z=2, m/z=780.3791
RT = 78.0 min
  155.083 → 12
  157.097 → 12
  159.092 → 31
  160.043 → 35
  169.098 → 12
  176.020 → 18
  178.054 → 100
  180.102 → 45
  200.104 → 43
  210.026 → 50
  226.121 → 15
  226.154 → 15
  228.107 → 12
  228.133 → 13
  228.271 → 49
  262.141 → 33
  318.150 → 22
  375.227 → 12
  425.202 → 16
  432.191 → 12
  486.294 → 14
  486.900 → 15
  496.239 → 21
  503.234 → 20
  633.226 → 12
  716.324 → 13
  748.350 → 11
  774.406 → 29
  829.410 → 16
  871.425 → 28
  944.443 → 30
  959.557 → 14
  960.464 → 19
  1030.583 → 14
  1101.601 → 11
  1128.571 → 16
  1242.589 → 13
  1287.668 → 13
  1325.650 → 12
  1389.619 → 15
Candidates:
1. [Carbamidomethyl]-IM[Oxidation]NAIDLGYAYDK	fairly high, 85%
Elemental formula: C69H106N16O23S | Monoisotopic mass: 1558.7337 Da | Intensity explained: 25% | Observed mass: 1558.744 Da | Residues the ladder does not order: G8-Y9, D12-K13
Annotation:
262.141: y2
318.150: b2
425.202: y3
432.191: b3
496.239: y4
503.234: b4
716.324: y6
829.410: y7
944.443: y8
1128.571: y10
1242.589: y11
1389.619: y12

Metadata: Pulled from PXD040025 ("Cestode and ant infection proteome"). The biological source of the sample is Temnothorax nylanderi. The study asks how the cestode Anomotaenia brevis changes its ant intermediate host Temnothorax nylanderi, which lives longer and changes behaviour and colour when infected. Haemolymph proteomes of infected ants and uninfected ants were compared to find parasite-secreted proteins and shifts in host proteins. The peptides come from proteins digested with trypsin. Spectra were acquired by HCD fragmentation; the instrument was Q Exactive HF.